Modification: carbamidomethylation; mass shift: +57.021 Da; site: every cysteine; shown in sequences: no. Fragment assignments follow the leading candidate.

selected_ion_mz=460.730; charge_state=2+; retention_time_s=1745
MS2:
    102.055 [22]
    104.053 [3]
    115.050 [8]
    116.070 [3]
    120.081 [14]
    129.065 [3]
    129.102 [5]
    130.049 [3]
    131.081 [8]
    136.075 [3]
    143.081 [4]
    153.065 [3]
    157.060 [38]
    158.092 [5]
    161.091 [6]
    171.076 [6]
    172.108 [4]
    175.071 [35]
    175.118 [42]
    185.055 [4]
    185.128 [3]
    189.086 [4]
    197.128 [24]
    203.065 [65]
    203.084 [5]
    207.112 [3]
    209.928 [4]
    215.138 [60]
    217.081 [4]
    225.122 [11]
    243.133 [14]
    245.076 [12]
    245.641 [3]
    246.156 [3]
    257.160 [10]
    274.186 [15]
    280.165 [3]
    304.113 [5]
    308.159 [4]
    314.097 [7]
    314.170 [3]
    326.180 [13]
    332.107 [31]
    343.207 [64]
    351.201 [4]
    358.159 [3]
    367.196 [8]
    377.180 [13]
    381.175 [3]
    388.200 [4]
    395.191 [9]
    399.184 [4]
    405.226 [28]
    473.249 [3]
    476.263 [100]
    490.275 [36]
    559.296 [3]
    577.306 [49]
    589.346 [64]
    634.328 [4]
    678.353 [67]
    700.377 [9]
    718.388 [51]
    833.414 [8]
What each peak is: 175.118 y1, 274.186 y2, 405.226 y3, 476.263 y4, 589.346 y5, 718.388 y6, 833.414 y7, 203.065 b2, 332.107 b3, 158.092 y1-NH3, 257.160 y2-NH3, 388.200 y3-NH3, 700.377 y6-H2O, 185.055 b2-H2O, 314.097 b3-H2O, 175.071 a2, 304.113 a3, 185.128 int(LA), 203.084 int(AM), 215.138 int(EL-CO), 217.081 int(DE-CO), 225.122 int(EL-H2O), 243.133 int(EL), 245.076 int(DE), 314.170 int(ELA), 358.159 int(DEL), 102.055 immonium E, 104.053 immonium M
Candidates:
- SDELAMVR (secure)
Explained intensity: 59% | Backbone bonds with an ion: 7 of 7 | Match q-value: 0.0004 | From protein: Major antigen-like (LOC116302485, A0A6P8ILG1) | Order taken from the database: none

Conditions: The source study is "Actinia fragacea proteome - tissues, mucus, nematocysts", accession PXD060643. Material from Actinia fragacea was analysed. Sample conditions: extract: SDT buffer protein extract, trypsin digest. Protein digestion was performed with trypsin. MS used: Q Exactive HF.